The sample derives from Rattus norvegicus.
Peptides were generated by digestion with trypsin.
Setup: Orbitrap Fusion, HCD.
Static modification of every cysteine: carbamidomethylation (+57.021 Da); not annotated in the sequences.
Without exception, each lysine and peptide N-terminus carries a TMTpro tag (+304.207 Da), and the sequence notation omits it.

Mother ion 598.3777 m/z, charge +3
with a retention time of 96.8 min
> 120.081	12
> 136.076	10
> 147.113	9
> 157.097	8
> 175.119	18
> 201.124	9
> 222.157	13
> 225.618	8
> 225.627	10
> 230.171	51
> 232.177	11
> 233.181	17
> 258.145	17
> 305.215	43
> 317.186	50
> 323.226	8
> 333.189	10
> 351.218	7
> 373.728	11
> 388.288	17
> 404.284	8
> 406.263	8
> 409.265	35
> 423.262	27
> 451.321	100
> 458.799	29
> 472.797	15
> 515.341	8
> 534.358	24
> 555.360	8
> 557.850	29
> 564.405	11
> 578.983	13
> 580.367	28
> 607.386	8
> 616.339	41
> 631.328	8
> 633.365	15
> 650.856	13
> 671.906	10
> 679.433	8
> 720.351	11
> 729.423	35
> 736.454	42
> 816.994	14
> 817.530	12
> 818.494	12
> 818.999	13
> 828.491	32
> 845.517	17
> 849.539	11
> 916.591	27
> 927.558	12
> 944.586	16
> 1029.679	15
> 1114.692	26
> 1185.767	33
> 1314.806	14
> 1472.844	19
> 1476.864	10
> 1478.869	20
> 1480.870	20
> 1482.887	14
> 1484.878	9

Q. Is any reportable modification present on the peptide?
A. Modifications to report: none.

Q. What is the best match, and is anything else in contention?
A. GRDIVVLGVEK
P(correct): 99%

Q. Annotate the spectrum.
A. 451.321: y1, 317.186: b3²⁺, 305.215: cleaved tag, 736.454: y4, 616.339: b3-NH3, 729.423: b4-NH3, 828.491: b5-NH3, 557.850: b8²⁺, 580.367: y2, 916.591: a6, 423.262: b5²⁺, 1114.692: b8, 845.517: b5, 944.586: b6, 633.365: b3, 472.797: b6²⁺, 927.558: b6-NH3, 849.539: y5, 373.728: b4²⁺, 671.906: b10²⁺, 157.097: int GV, 515.341: y7-H2O²⁺, 607.386: b9²⁺, 679.433: y3

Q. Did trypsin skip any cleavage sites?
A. The missed-cleavage count is 1, with no cut after R2.

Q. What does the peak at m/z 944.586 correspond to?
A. The identity of the m/z 944.586 peak is b6: the first 6 residues (GRDIVV), charge 1+.

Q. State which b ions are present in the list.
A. b3, b4, b5, b6, b8, b9 and b10.

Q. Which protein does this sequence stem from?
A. Proteasome subunit alpha type-7 (Psma7, P48004), residues 37 to 47; number of other genes with the same peptide: 1.